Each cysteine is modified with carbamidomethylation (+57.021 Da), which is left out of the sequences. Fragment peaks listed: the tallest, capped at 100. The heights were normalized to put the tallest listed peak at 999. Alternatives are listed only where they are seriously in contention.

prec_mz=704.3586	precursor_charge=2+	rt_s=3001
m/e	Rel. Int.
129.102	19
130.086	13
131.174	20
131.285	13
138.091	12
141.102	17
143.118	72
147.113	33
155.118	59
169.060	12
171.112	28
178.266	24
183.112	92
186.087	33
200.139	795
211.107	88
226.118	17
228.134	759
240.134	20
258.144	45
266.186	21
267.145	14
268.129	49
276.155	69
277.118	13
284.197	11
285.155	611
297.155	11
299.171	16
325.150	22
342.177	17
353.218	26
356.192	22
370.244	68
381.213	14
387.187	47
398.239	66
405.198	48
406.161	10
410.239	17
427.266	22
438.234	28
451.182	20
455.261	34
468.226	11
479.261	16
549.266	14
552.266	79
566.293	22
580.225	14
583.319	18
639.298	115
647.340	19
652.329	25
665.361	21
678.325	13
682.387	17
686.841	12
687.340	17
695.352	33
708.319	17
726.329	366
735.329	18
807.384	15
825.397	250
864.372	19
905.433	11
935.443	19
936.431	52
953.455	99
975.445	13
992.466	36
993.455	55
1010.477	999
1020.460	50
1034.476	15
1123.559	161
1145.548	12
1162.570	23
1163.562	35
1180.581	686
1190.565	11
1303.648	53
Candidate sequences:
* NLGIGQVSSFEEK (0.99)
Theoretical neutral mass: 1406.7042 Da | Precursor error: -1.1 ppm | Intensity explained: 90% | Protein match: Malate dehydrogenase (MDH2, A0A096NA99) | Protein positions: 302-314 | Residues the ladder does not order: none
What each peak is:
* 129.102 = y1-H2O
* 130.086 = y1-NH3
* 143.118 = int. LG-CO
* 147.113 = y1
* 171.112 = int. LG
* 186.087 = int. GQ
* 200.139 = a2
* 211.107 = b2-NH3
* 228.134 = b2
* 258.144 = y2-H2O
* 267.145 = b3-H2O
* 268.129 = b3-NH3
* 276.155 = y2
* 277.118 = int. FE
* 284.197 = int. LGI
* 285.155 = b3
* 299.171 = int. IGQ
* 356.192 = int. GIGQ
* 370.244 = a4
* 381.213 = b4-NH3
* 387.187 = y3-H2O
* 398.239 = b4
* 405.198 = y3
* 406.161 = int. FEE
* 427.266 = a5
* 438.234 = b5-NH3
* 451.182 = int. SSFE
* 455.261 = b5
* 468.226 = y8-H2O^2+
* 552.266 = y4
* 566.293 = b6-NH3
* 583.319 = b6
* 639.298 = y5
* 647.340 = y12^2+
* 665.361 = b7-NH3
* 682.387 = b7
* 695.352 = prec-H2O^2+
* 708.319 = y6-H2O
* 726.329 = y6
* 807.384 = y7-H2O
* 825.397 = y7
* 935.443 = y8-H2O
* 936.431 = y8-NH3
* 953.455 = y8
* 992.466 = y9-H2O
* 993.455 = y9-NH3
* 1010.477 = y9
* 1123.559 = y10
* 1162.570 = y11-H2O
* 1163.562 = y11-NH3
* 1180.581 = y11

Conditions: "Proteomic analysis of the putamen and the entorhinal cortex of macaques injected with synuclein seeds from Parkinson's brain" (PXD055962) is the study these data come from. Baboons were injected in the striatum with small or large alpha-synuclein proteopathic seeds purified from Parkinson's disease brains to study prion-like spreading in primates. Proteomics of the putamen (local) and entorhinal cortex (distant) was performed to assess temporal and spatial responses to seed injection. Digested with trypsin. Instrument = Orbitrap Fusion Lumos; fragmentation = HCD.